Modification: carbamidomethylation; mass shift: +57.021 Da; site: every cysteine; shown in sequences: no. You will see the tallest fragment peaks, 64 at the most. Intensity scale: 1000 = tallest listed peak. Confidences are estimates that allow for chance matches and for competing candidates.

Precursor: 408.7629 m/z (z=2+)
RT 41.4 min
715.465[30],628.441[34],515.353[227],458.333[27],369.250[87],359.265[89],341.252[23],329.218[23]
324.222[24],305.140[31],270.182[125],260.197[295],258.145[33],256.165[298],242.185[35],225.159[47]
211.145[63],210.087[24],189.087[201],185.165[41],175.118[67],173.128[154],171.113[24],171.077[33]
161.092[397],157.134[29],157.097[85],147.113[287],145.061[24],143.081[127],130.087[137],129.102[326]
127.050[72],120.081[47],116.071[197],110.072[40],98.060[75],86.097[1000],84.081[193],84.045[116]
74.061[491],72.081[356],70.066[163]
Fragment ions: 86.10 (immonium L/I), 74.06 (a1+), 161.09 (a2+), 72.08 (immonium V), 129.10 (y1-H2O+), 256.17 (internal GVV), 260.20 (y2+), 147.11 (y1+), 515.35 (y5+), 189.09 (b2+), 84.08 (immonium K-NH3), 130.09 (y1-NH3+), 270.18 (internal IGV), 359.27 (y3+), 369.25 (internal IGVV), 157.10 (internal GV), 242.19 (y2-H2O+), 628.44 (y6+), 258.15 (internal SIG), 171.08 (b2-H2O+), 715.47 (y7+), 458.33 (y4+), 171.11 (internal IG), 341.25 (y3-H2O+)
Proposed sequence: TSIGVVLK (prob. 99%)
Calculated mass: 815.5117 Da | Explained intensity: 78% | Backbone bonds with an ion: 7 of 7 | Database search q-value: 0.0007 | Order not fixed by the main ion series: none

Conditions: Derived from Hyphomicrobium sp. MC8b. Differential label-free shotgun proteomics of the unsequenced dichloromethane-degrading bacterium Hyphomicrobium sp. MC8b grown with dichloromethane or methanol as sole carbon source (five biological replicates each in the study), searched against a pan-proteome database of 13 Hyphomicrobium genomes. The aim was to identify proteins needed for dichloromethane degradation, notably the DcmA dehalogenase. Recorded for this sample: strain: MC8b; material: cells; medium: mineral minimal medium; time: exponential phase; genome: PRJEB40967. The sample was digested using trypsin. Spectra were acquired on Q Exactive HF.